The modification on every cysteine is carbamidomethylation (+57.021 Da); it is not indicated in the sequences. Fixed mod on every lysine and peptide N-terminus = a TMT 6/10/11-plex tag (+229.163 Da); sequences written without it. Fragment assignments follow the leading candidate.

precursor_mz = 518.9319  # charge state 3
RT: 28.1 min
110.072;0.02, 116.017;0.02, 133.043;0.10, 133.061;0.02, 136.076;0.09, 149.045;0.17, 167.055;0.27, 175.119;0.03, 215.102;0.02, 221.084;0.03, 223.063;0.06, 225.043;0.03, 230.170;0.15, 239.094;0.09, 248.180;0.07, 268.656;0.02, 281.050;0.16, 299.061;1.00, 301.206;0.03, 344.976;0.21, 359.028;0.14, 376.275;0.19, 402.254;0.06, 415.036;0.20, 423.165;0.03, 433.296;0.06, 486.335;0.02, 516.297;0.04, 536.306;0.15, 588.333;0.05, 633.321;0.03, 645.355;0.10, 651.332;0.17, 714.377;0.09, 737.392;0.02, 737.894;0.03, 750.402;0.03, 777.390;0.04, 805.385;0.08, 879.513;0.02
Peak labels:
- imm(C(cam)), 133.04
- intact tag, 230.17
- y(2) 2+, 268.66
- b(1), 301.21
- y(1), 376.28
- b(2), 402.25
- y(2), 536.31
- b(3), 588.33
- y(3)-H2O, 633.32
- b(4), 645.36
- y(3), 651.33
- y(4), 750.40
- a(5), 777.39
- b(5), 805.39
Ranked matches: {"ATWGCVDCK": "high"}
Mods: only the fixed ones; Calculated monoisotopic mass: 1553.7736 Da; Precursor error: +0.2 ppm; Share of listed intensity explained: 29%; Bonds covered: 8 of 8; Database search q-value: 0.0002; Protein: Tryptophan--tRNA ligase (trpS, A0A6P1ZBC1); Residues: 265-273; Observed mass: 1553.774 Da

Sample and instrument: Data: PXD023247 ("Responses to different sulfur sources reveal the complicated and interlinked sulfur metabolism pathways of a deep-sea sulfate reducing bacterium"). Source species: Oceanidesulfovibrio marinus. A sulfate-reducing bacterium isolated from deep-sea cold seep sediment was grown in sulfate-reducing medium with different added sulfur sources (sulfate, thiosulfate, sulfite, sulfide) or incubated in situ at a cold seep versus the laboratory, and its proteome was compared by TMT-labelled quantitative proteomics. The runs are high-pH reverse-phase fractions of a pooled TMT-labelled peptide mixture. Sample details: run type: fraction series; strain: CS1; material: cells. Digestion of the proteins employed trypsin. Peptides were fragmented with HCD and the spectra were recorded on Q Exactive Plus.